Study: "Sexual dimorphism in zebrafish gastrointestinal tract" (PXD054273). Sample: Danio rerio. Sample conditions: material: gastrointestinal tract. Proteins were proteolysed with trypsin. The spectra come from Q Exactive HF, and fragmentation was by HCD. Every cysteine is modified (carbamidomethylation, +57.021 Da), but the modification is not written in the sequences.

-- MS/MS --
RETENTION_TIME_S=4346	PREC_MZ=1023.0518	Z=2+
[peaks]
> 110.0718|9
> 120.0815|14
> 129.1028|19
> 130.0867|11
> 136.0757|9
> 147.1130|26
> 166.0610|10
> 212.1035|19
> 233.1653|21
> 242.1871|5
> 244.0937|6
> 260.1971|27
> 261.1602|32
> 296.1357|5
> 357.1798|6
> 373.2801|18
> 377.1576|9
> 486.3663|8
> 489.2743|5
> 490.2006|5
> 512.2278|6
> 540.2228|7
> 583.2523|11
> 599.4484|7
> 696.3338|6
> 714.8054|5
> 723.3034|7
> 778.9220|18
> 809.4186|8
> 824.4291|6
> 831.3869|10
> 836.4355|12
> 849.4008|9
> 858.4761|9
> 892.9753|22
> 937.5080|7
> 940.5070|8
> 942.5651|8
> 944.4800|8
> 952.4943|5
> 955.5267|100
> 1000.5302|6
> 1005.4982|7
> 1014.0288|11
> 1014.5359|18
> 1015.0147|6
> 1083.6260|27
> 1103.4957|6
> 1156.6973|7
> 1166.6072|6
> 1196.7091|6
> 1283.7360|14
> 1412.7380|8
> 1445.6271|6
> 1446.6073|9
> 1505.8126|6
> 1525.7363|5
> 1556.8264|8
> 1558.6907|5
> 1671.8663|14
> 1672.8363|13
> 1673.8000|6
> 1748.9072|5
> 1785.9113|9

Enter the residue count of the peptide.
Number of residues: 18.

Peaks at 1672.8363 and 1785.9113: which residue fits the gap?
Between the peaks lies a gap of 113.0750, matching leucine or isoleucine (L/I), for which the residue mass is 113.0841.

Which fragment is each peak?
147.1130 [y1 +K] | 260.1971 [y2 +L] | 373.2801 [y3 +I] | 858.4761 [y7] | 955.5267 [y8 +P] | 1083.6260 [y9 +K] | 1196.7091 [y10 +I] | 1283.7360 [y11 +S] | 1556.8264 [y14 +GSE] | 778.9220 [y14++] | 1671.8663 [y15 +D] | 836.4355 [y15++] | 892.9753 [y16++ +I] | 261.1602 [b2 +FL] | 489.2743 [b4 +ID] | 849.4008 [b8] | 1672.8363 [b15] | 1785.9113 [b16 +I] | 129.1028 [y1-H2O] | 130.0867 [y1-NH3] | 242.1871 [y2-H2O] | 937.5080 [y8-H2O] | 940.5070 [y17-H2O++] | 831.3869 [b8-H2O] | 944.4800 [b9-H2O] | 233.1653 [a2] | 1014.5359 [p-NH3++] | 583.2523 [int. PPSWD] | 696.3338 [int. PPSWDI] | 120.0815 [immonium F]

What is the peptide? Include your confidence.
1. FLIDGSESIKPPSWDILK (confident, 99%)

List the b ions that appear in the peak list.
b2, b4, b8, b15 and b16.

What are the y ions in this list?
y1, y2, y3, y7, y8, y9, y10, y11, y14, y15 and y16.

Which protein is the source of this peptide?
Collagen alpha-6(VI) chain isoform X1 (LOC100535278, A0AC58H351), residues 1395 to 1412.